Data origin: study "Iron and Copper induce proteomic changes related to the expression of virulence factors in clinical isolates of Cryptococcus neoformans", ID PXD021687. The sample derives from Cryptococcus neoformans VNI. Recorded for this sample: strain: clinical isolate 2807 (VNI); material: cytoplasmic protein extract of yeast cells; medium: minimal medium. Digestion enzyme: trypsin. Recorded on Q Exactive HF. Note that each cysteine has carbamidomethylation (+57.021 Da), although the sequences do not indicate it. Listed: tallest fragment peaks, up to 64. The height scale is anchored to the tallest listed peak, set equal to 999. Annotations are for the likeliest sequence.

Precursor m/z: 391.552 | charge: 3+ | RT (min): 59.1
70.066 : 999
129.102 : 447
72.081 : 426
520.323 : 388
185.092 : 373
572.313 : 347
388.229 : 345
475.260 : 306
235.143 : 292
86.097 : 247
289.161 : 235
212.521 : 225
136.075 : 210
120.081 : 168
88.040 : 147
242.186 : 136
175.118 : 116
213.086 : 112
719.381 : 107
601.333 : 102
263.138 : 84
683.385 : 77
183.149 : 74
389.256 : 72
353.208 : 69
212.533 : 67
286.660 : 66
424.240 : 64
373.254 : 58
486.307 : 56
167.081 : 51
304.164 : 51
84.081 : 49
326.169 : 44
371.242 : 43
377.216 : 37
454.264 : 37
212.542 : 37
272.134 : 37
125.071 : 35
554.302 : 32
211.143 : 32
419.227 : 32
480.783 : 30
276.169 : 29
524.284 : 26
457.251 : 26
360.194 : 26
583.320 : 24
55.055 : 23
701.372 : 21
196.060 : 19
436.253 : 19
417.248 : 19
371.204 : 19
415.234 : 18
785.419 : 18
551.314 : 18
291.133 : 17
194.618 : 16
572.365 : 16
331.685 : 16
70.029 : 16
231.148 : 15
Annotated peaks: [(175.118, "y1 +R"), (289.161, "y2 +N"), (388.229, "y3 +V"), (194.618, "y3++"), (475.260, "y4 +S"), (572.313, "y5 +P"), (286.660, "y5++"), (719.381, "y6 +F"), (360.194, "y6++"), (424.240, "y7++ +K"), (480.783, "y8++ +I"), (353.208, "y9+++ +P"), (213.086, "b2 +DP"), (326.169, "b3 +I"), (454.264, "b4 +K"), (601.333, "b5 +F"), (785.419, "b7 +PS"), (272.134, "y2-NH3"), (371.204, "y3-NH3"), (457.251, "y4-H2O"), (554.302, "y5-H2O"), (701.372, "y6-H2O"), (415.234, "y7-H2O++"), (436.253, "b4-H2O"), (583.320, "b5-H2O"), (88.040, "a1"), (185.092, "a2"), (183.149, "int. PI-CO"), (211.143, "int. PI"), (242.186, "int. IK"), (276.169, "int. KF"), (389.256, "int. IKF"), (486.307, "int. PIKF"), (70.066, "imm P"), (72.081, "imm V"), (84.081, "imm K-NH3"), (86.097, "imm L/I"), (120.081, "imm F")]
Leading candidate: DPIKFPSVNR, 99%
PTMs: none
Molecular formula: C53H85N15O15
Monoisotopic mass: 1171.6350 Da
Explained intensity: 69%
Bond coverage: 9 of 9
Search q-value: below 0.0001
Protein match: Catalase (CNAG_05256, J9VJW0)
Taxon: Cryptococcus neoformans
Precursor neutral mass: 1171.634 Da
Stretches of unproven order: none